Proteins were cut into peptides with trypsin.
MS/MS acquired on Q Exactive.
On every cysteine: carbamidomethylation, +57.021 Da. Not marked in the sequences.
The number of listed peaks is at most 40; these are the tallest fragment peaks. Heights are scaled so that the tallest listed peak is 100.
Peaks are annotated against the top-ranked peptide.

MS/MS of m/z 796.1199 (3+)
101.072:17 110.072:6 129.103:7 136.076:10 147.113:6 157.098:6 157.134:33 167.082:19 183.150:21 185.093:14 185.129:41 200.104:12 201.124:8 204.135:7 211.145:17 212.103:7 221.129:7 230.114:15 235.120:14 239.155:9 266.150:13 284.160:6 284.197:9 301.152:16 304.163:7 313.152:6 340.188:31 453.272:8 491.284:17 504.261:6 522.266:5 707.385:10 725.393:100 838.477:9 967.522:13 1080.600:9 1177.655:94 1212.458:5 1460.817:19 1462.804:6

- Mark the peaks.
  725.39 [y7] | 1177.66 [y11] | 185.13 [b2] | 157.13 [a2] | 340.19 [int. PLE] | 183.15 [int. LP-CO] | 1460.82 [y14] | 167.08 [int. PS-H2O] | 101.07 [immonium Q] | 491.28 [y5] | 211.15 [int. LP] | 301.15 [int. QTA] | 230.11 [int. TQ] | 185.09 [int. PS] | 235.12 [int. PH] | 967.52 [y9] | 266.15 [int. PSV-H2O] | 200.10 [int. AQ] | 707.39 [y7-H2O] | 284.20 [b3] | 838.48 [y8] | 1080.60 [y10] | 453.27 [int. PLEI] | 201.12 [int. VT] | 129.10 [y1-H2O] | 204.14 [y2] | 212.10 [int. TQ-H2O] | 157.10 [int. PS-CO] | 147.11 [y1] | 284.16 [int. PSV] | 110.07 [immonium H] | 522.27 [int. PHSSL]

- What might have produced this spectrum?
  ALVTQTAQLPSVPLEIPHSSLGK (99%)

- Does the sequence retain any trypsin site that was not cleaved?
  No, none.

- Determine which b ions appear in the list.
  b2 and b3.

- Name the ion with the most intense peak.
  Assignment for m/z 725.393: y7, i.e. the last 7 residues (PHSSLGK), charge 1+.